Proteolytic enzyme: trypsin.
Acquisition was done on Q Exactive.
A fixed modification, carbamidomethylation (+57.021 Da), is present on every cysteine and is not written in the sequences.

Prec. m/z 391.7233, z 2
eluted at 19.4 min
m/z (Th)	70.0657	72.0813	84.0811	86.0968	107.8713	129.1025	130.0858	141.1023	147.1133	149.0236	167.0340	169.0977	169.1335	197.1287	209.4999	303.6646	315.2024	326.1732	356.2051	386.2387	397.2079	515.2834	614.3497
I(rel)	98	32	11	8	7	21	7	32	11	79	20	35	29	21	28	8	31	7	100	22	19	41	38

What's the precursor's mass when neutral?
(m/z − 1.00728) × 2 = 781.432 Da.

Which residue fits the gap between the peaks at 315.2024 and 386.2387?
Gap 71.0363: alanine (A), residue mass 71.0371.

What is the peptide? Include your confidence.
APVEAPAK (secure)

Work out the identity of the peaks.
147.1133: y1, 315.2024: y3, 386.2387: y4, 515.2834: y5, 614.3497: y6, 356.2051: y7^2, 169.0977: b2, 397.2079: b4, 129.1025: y1-H2O, 130.0858: y1-NH3, 141.1023: a2, 169.1335: int PV-CO, 197.1287: int PV, 326.1732: int PVE, 70.0657: imm P, 72.0813: imm V, 84.0811: imm K-NH3